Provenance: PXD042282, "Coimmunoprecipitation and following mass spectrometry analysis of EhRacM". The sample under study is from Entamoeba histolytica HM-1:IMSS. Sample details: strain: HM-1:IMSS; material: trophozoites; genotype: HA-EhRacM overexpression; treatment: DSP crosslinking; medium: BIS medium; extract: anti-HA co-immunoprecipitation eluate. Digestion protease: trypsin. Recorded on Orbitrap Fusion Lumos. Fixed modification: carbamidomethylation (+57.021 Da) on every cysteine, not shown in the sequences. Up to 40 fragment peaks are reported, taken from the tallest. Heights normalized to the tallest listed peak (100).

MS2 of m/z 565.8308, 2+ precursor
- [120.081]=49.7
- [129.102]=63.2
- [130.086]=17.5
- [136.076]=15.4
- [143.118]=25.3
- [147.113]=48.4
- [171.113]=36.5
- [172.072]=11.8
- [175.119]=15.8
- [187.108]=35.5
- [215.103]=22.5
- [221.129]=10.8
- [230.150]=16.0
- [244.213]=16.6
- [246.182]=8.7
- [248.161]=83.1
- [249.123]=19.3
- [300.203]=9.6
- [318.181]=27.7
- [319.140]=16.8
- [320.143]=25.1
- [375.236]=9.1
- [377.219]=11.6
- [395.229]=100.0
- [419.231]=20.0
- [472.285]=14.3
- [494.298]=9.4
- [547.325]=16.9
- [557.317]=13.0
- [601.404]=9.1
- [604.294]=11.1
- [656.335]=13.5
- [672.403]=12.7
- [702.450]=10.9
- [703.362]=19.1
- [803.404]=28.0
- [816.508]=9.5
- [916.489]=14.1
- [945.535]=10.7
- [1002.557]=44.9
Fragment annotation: y1 = 175.119 | y3 = 375.236 | precursor-NH3^2 = 557.317 | y5 = 601.404 | y6 = 702.450 | y8 = 945.535 | y9 = 1002.557
Sequences that fit:
1. KGENTLISIR [highly likely]
Elemental formula: C48H87N15O16
Share of listed intensity explained: 12%
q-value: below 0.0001
Protein match: Calcium-transporting ATPase (EHI_030830, C4M1F1)
Neutral mass: 1129.647 Da